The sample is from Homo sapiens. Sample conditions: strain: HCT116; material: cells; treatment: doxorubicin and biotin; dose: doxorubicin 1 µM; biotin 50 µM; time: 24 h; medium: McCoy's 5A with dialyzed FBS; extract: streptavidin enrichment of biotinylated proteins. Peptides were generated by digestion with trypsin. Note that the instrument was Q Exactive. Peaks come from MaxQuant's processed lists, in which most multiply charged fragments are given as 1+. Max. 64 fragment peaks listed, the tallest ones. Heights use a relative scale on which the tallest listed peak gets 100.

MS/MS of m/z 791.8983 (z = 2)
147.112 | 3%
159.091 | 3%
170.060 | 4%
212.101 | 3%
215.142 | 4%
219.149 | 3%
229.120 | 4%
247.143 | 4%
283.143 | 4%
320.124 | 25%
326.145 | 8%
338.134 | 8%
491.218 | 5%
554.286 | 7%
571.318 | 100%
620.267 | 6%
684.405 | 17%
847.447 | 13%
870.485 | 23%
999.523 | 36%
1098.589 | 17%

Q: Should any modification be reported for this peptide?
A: None.

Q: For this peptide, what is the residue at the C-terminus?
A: The residue is lysine (K).

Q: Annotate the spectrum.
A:
mz,ion
147.112,y1
159.091,imm. W
212.101,internal PN
219.149,internal FV-CO
229.120,internal VE
247.143,internal FV
320.124,b3-H2O
326.145,internal PNN
338.134,b3
554.286,y5-NH3
571.318,y5
684.405,y6
870.485,y7
999.523,y8
1098.589,y9

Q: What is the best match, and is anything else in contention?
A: SSYFVEWIPNNVK, secure, 99%

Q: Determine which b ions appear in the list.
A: b3.